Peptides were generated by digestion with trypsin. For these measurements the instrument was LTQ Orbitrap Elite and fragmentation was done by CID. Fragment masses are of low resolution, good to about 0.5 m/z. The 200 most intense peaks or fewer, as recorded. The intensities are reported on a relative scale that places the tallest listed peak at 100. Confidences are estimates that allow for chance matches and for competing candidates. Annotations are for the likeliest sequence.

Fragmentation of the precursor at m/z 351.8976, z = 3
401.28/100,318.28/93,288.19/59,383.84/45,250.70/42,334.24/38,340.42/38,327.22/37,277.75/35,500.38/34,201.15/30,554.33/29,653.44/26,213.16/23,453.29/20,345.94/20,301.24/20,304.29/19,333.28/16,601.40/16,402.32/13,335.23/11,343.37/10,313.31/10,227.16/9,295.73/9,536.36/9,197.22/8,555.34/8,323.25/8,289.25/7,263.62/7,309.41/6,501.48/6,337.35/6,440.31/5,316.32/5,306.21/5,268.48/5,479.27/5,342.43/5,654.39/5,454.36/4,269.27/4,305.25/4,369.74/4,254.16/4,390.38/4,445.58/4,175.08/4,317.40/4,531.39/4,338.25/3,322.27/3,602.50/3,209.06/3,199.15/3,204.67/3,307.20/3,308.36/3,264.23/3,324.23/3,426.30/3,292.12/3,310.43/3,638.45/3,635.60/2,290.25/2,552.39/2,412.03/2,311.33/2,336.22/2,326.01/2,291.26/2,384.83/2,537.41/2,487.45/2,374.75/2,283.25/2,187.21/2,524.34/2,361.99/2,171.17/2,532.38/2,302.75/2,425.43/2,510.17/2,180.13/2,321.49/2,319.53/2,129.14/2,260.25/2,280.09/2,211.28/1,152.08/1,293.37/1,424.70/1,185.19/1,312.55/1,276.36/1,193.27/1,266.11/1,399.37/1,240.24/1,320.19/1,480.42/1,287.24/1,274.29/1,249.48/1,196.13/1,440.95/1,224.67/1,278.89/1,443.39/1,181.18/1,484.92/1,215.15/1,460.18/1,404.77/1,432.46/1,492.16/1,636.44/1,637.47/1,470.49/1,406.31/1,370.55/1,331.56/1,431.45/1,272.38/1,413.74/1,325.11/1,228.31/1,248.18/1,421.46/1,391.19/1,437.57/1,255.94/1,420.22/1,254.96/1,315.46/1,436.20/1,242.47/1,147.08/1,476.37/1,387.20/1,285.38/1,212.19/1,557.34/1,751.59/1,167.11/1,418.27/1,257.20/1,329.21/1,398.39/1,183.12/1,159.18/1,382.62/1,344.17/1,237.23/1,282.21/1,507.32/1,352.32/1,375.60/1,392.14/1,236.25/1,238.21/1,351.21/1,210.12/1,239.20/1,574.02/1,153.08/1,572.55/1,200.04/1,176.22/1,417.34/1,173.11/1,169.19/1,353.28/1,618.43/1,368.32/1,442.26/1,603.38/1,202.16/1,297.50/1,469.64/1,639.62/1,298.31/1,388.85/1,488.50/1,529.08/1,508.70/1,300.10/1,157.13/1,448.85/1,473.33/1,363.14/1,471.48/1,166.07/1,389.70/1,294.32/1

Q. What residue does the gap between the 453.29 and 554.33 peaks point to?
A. The separation is 101.04, consistent with threonine (T) at residue mass 101.05.

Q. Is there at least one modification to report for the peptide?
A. Nope.

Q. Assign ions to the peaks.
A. y1 = 175.08 | y3^2 = 201.15 | b4^2 = 227.16 | y4^2 = 250.70 | b5^2 = 277.75 | y2 = 288.19 | y5^2 = 301.24 | b6-18^2 = 318.28 | b6^2 = 327.22 | precursor-18^3 = 345.94 | b7^2 = 383.84 | y3 = 401.28 | y3 13C = 402.32 | b8^2 = 440.31 | b4 = 453.29 | b4 13C = 454.36 | y4 = 500.38 | y4 13C = 501.48 | b5-18 = 536.36 | b5-18 13C = 537.41 | b5 = 554.33 | b5 13C = 555.34 | y5 = 601.40 | y5 13C = 602.50 | b6 = 653.44 | b6 13C = 654.39

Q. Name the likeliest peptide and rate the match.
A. {"KQPVTVLLR": 0.99}

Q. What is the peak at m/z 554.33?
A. The peak at m/z 554.33 is the ion b5, which here means the first 5 residues (KQPVT), charge 1+.